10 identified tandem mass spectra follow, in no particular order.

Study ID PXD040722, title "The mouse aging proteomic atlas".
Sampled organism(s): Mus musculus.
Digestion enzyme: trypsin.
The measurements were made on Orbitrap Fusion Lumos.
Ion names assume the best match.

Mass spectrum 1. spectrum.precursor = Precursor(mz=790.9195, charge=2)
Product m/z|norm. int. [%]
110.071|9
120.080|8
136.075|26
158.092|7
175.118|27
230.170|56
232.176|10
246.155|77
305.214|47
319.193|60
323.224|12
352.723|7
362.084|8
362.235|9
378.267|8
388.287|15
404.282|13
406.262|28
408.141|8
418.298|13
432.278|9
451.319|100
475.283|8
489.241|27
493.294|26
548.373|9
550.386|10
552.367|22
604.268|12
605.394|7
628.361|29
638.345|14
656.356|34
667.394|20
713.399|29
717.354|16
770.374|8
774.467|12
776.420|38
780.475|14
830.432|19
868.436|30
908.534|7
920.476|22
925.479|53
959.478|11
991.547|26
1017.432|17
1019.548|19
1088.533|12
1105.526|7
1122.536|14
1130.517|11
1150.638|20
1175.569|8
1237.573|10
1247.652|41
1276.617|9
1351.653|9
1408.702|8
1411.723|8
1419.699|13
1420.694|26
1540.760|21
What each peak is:
451.32,y1 +K[+304.2071]
713.40,y3 +C[+45.9877]I
925.48,y5 +PD
1088.53,y6 +Y
1175.57,y7 +S
406.26,b1 +[+304.2071]-T
493.29,b2 +S
656.36,b3 +Y
868.44,b5 +PD
1017.43,b6 +C[+45.9877]
1130.52,b7 +I
475.28,b2-H2O
638.35,b3-H2O
378.27,a1
628.36,a3
362.08,int(PDC[+45.9877])
136.08,imm(Y)
305.21,cleaved tag
Sequence: [+304.2071]-TSYPDC[+45.9877]IK[+304.2071] (0.90)

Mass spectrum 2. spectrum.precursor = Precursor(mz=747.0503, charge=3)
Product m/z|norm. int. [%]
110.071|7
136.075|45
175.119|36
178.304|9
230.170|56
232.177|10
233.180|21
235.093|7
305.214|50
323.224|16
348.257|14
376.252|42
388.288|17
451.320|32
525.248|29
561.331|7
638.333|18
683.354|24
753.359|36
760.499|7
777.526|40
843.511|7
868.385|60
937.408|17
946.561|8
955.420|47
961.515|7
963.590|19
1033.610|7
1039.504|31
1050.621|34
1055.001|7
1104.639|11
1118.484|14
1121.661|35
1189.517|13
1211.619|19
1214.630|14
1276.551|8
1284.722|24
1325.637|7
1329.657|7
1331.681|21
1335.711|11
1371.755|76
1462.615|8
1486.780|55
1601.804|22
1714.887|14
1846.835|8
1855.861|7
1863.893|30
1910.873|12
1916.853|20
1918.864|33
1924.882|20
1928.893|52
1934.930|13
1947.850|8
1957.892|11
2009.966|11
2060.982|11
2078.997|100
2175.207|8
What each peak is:
175.12,y1 +R
777.53,y4 +GLK[+304.2071]
963.59,y6 +GE
1050.62,y7 +S
1121.66,y8 +A
561.33,y8 2+
1284.72,y9 +Y
1371.76,y10 +S
1486.78,y11 +D
1601.80,y12 +D
1714.89,y13 +L
1863.89,y14 +C[+45.9877]
376.25,b1 +[+304.2071]-A
525.25,b2 +C[+45.9877]
638.33,b3 +L
753.36,b4 +D
868.39,b5 +D
955.42,b6 +S
1118.48,b7 +Y
1189.52,b8 +A
1276.55,b9 +S
1462.62,b11 +GE
760.50,y4-NH3
946.56,y6-NH3
1104.64,y8-NH3
937.41,b6-H2O
348.26,a1
136.08,imm(Y)
305.21,cleaved tag
Sequence: [+304.2071]-AC[+45.9877]LDDSYASGEGLK[+304.2071]R (0.90)
Protein: IQ motif and SEC7 domain-containing protein 1 (Iqsec1, Q8R0S2)

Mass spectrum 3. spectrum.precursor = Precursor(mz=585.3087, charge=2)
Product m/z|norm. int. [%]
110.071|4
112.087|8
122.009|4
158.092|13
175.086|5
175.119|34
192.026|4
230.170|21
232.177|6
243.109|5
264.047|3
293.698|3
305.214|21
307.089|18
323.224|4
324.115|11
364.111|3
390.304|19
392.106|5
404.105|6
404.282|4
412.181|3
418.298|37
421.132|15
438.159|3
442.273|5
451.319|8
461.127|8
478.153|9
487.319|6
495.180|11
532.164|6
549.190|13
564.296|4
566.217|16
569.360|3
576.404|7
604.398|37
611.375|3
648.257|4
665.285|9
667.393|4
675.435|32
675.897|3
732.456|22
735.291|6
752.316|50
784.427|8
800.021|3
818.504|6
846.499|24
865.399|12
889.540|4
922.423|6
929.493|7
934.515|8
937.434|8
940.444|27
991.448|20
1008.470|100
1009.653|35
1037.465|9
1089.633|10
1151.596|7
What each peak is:
175.12,y1 +R
324.12,y2 +C[+45.9877]
438.16,y3 +N
495.18,y4 +G
566.22,y5 +A
665.29,y6 +V
752.32,y7 +S
418.30,b1 +[+304.2071]-L
604.40,b3 +SV
675.44,b4 +A
732.46,b5 +G
846.50,b6 +N
158.09,y1-NH3
307.09,y2-NH3
421.13,y3-NH3
478.15,y4-NH3
549.19,y5-NH3
648.26,y6-NH3
735.29,y7-NH3
487.32,b2-H2O
390.30,a1
576.40,a3
818.50,a6
243.11,int(AGN)
264.05,int(NC[+45.9877])
392.11,int(AGNC[+45.9877])
112.09,imm(R-NH3)
305.21,cleaved tag
Sequence: [+304.2071]-LSVAGNC[+45.9877]R (0.90)
Protein: NADH-ubiquinone oxidoreductase 75 kDa subunit, mitochondrial (Ndufs1, Q91VD9)

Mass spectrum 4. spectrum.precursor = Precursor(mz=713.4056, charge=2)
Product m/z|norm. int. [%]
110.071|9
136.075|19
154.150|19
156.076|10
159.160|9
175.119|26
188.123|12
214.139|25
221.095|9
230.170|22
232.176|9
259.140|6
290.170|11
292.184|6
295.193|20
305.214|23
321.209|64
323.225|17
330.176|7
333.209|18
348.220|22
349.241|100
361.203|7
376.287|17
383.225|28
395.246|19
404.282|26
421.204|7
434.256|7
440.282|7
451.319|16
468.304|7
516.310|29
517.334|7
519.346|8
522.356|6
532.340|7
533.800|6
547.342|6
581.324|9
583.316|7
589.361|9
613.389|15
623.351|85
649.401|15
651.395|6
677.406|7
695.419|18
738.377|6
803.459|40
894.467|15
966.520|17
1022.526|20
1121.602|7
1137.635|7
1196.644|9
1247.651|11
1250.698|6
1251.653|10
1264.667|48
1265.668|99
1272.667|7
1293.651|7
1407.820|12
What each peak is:
175.12,y1 +R
623.35,y5
738.38,y6 +D
894.47,y8 +GV
1022.53,y9 +Q
404.28,b1 +(+304.21)-V
532.34,b2 +Q
589.36,b3 +G
803.46,b5 +VD
966.52,b6 +Y
259.14,y2-NH3
330.18,y3-NH3
376.29,a1
136.08,imm(Y)
305.21,cleaved tag
Sequence: (+304.21)-VQGVDYLATR (0.99)
PTMs: a TMTpro tag on the N-terminus
Error: +1.3 ppm
Protein: Inter alpha-trypsin inhibitor, heavy chain 4 (Itih4, A6X935)

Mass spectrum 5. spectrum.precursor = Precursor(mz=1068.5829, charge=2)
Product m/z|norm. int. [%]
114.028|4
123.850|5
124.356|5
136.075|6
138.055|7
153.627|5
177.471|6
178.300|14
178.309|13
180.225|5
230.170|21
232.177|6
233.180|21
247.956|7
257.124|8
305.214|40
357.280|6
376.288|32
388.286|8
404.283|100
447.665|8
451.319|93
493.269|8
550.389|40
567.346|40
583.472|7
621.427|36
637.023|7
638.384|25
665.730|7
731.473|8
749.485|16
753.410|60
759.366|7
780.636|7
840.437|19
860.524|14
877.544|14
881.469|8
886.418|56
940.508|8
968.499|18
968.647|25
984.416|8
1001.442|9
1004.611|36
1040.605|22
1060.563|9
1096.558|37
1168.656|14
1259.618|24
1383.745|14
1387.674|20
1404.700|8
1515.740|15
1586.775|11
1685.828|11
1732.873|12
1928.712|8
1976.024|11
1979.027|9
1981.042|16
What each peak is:
451.32,y1 +K(+304.21)
550.39,y2 +V
621.43,y3 +A
749.49,y4 +Q
877.54,y5 +Q
1040.61,y6 +Y
1168.66,y7 +Q
1383.75,y9 +SQ
1732.87,y12 +YAD
404.28,b1 +(+304.21)-V
567.35,b2 +Y
638.38,b3 +A
753.41,b4 +D
840.44,b5 +S
968.50,b6 +Q
1096.56,b7 +Q
1259.62,b8 +Y
1387.67,b9 +Q
1515.74,b10 +Q
1586.78,b11 +A
1685.83,b12 +V
731.47,y4-H2O
860.52,y5-NH3
376.29,a1
940.51,a6
257.12,int(QQ)
136.08,imm(Y)
305.21,cleaved tag
Sequence: (+304.21)-VYADSQQYQQAVK(+304.21) (0.99)
PTMs: a TMTpro tag on the N-terminus and a TMTpro tag on K13
Error: +0.2 ppm
Protein: Periplakin (Ppl, Q9R269)

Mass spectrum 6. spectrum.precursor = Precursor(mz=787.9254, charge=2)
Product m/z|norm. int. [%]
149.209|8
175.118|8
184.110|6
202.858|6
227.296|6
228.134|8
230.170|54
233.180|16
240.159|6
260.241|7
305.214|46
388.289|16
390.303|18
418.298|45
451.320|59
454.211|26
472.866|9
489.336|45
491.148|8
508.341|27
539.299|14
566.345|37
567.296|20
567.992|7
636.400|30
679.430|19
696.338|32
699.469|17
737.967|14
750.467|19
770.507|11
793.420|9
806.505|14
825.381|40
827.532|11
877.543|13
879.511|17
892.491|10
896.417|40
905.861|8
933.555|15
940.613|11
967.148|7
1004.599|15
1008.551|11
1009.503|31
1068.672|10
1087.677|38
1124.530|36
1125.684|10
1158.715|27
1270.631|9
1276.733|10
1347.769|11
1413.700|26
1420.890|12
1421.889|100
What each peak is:
451.32,y1 +K[+304.2071]
566.35,y2 +D
679.43,y3 +I
750.47,y4 +A
879.51,y5 +E
1008.55,y6 +E
454.21,b1 +[+304.2071]-C[+45.9877]
567.30,b2 +I
696.34,b3 +E
825.38,b4 +E
896.42,b5 +A
1009.50,b6 +I
1124.53,b7 +D
539.30,a2
305.21,cleaved tag
Sequence: [+304.2071]-C[+45.9877]IEEAIDK[+304.2071] (0.90)

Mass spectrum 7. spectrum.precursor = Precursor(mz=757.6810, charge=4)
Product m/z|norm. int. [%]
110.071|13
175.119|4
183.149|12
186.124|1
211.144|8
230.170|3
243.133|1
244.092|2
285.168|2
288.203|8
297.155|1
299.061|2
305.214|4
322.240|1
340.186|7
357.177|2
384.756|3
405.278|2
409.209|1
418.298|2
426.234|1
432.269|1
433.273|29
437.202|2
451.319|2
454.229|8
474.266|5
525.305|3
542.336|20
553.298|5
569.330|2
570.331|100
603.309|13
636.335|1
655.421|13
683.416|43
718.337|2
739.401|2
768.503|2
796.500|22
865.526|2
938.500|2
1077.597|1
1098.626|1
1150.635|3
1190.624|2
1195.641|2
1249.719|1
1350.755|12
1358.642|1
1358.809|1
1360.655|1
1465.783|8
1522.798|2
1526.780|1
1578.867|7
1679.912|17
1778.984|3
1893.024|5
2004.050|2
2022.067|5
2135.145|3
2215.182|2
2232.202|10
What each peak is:
175.12,y1 +R
288.20,y2 +L
474.27,y4 +GE
603.31,y5 +E
718.34,y6 +D
1150.64,y7 +K(+304.21)
1350.76,y9 +SI
1465.78,y10 +D
1578.87,y11 +I
1679.91,y12 +T
1778.98,y13 +V
1893.02,y14 +N
2022.07,y15 +E
2135.15,y16 +L
2232.20,y17 +P
433.27,b1 +(+304.21)-Q
570.33,b2 +H
683.42,b3 +I
796.50,b4 +I
1249.72,b8
938.50,y14-NH3 2+
2004.05,y15-H2O
2215.18,y17-NH3
405.28,a1
542.34,a2
655.42,a3
768.50,a4
183.15,int(IP-CO)
211.14,int(IP)
243.13,int(LE)
244.09,int(EN)
340.19,int(PLE)
357.18,int(LEN)
454.23,int(PLEN)
553.30,int(PLENV)
110.07,imm(H)
305.21,cleaved tag
Sequence: (+304.21)-QHIIPLENVTIDSIK(+304.21)DEGELR (0.99)
PTMs: a TMTpro tag on the N-terminus and a TMTpro tag on K15
Error: +1.7 ppm
Protein: Pleckstrin homology domain-containing family F member 2 (Plekhf2, Q91WB4)

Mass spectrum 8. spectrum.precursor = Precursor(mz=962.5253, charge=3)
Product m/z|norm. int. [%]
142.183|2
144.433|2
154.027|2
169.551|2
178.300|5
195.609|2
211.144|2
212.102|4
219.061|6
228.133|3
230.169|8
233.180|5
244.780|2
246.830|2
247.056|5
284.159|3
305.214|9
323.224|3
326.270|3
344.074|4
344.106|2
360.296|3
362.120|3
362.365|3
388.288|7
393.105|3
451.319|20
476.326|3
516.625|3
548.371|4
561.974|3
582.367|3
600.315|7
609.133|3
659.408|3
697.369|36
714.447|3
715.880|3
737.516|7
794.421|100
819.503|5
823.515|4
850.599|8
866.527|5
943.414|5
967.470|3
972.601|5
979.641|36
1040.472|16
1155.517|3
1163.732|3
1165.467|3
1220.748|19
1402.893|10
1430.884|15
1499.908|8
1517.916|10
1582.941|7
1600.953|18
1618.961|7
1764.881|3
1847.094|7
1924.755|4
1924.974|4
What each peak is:
451.32,y1 +K[+304.2071]
600.32,y2 +C[+45.9877]
697.37,y3 +P
794.42,y4 +P
943.41,y5 +C[+45.9877]
1040.47,y6 +P
737.52,b1 +[+304.2071]-K[+304.2071]
850.60,b2 +L
979.64,b3 +E
1163.73,b5 +PS
582.37,b5 2+
1220.75,b6 +G
659.41,b7 2+ +P
1430.88,b8 +I
1517.92,b9 +S
1618.96,b10 +T
866.53,b11 2+ +I
1499.91,b9-H2O
1600.95,b10-H2O
1402.89,a8
211.14,int(PI)
212.10,int(NP)
219.06,int(PC[+45.9877]-CO)
228.13,int(IN)
247.06,int(PC[+45.9877])
305.21,cleaved tag
Sequence: [+304.2071]-K[+304.2071]LEPSGPISTINPC[+45.9877]PPC[+45.9877]K[+304.2071] (0.90)

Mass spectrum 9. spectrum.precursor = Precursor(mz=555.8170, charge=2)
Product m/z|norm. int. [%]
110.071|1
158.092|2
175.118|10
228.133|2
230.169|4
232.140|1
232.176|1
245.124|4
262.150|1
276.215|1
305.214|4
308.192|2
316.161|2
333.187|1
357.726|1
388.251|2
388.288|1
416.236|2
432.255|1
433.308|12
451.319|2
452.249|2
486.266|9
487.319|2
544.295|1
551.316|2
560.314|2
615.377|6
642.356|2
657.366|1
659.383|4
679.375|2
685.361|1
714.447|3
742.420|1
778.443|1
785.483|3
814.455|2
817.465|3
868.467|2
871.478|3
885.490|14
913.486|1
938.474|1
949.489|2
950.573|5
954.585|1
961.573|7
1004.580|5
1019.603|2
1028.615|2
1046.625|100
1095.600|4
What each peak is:
175.12,y1 +R
262.15,y2 +S
333.19,y3 +A
432.26,y4 +V
560.31,y5 +Q
659.38,y6 +V
452.25,b1 +(+304.21)-M(+15.99)
551.32,b2 +V
679.38,b3 +Q
778.44,b4 +V
158.09,y1-NH3
245.12,y2-NH3
316.16,y3-NH3
642.36,y6-NH3
487.32,b2-CH4SO
615.38,b3-CH4SO
714.45,b4-CH4SO
785.48,b5-CH4SO
305.21,cleaved tag
Sequence: (+304.21)-M(+15.99)VQVASR (0.90)
PTMs: a TMTpro tag on the N-terminus and oxidation on M1
Error: +0.6 ppm
Protein: Xanthine dehydrogenase/oxidase (Xdh, Q00519)

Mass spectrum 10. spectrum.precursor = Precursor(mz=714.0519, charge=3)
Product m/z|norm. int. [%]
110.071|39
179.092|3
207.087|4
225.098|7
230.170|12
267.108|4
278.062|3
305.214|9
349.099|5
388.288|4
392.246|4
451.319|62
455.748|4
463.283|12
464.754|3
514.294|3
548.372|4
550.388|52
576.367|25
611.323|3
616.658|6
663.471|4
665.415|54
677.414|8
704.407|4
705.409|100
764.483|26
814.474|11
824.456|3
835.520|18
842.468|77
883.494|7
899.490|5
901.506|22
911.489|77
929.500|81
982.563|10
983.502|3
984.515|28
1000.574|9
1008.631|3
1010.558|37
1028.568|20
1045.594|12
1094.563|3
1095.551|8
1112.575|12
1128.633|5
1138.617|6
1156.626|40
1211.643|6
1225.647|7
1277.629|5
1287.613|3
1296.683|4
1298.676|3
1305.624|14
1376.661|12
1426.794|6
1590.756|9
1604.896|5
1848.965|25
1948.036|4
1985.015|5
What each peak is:
451.32,y1 +K[+304.2071]
550.39,y2 +V
665.42,y3 +D
764.48,y4 +V
835.52,y5 +A
984.52,y6 +C[+45.9877]
1112.58,y7 +Q
1211.64,y8 +V
1298.68,y9 +S
392.25,b1 +[+304.2071]-S
463.28,b2 +A
576.37,b3 +L
705.41,b4 +E
842.47,b5 +H
929.50,b6 +S
1028.57,b7 +V
1156.63,b8 +Q
1305.62,b9 +C[+45.9877]
1376.66,b10 +A
1590.76,b12 +VD
1094.56,y7-H2O
1095.55,y7-NH3
824.46,b5-H2O
911.49,b6-H2O
1010.56,b7-H2O
1138.62,b8-H2O
1287.61,b9-H2O
548.37,a3
677.41,a4
814.47,a5
901.51,a6
1000.57,a7
1128.63,a8
1277.63,a9
207.09,int(HS-H2O)
225.10,int(HS)
267.11,int(EH)
278.06,int(QC[+45.9877])
349.10,int(QC[+45.9877]A)
110.07,imm(H)
305.21,cleaved tag
Sequence: [+304.2071]-SALEHSVQC[+45.9877]AVDVK[+304.2071] (0.90)
Protein: Catalase (Cat, P24270)